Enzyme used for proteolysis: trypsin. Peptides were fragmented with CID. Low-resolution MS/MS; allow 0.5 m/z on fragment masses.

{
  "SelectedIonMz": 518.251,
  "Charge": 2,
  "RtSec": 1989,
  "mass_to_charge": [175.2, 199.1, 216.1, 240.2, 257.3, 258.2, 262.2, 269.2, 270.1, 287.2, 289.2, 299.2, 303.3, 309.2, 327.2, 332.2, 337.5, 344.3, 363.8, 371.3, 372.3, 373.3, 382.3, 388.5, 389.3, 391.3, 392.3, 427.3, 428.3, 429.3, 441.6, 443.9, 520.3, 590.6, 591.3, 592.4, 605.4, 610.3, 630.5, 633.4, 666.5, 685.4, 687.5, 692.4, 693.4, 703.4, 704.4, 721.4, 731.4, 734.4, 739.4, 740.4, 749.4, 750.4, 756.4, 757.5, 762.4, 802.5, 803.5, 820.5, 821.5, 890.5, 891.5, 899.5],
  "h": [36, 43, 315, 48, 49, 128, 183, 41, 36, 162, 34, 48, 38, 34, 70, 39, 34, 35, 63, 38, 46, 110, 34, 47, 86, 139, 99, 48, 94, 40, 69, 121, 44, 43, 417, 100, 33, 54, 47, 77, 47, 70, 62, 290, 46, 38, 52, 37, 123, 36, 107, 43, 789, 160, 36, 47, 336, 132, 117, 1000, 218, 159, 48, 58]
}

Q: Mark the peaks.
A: b2-NH3 199.1; b2 216.1; y2 262.2; b3-H2O 269.2; b3 287.2; b4-NH3 327.2; b4 344.3; y3 391.3; b5-H2O 427.3; b5-NH3 428.3; y5 591.3; y5 isotope 592.4; y6 692.4; y6 isotope 693.4; y7-H2O 731.4; y7 749.4; y7 isotope 750.4; b8-H2O 756.4; y8-H2O 802.5; y8 820.5; y8 isotope 821.5

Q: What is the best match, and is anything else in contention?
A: TNAGTSLEDK (confidence 99%)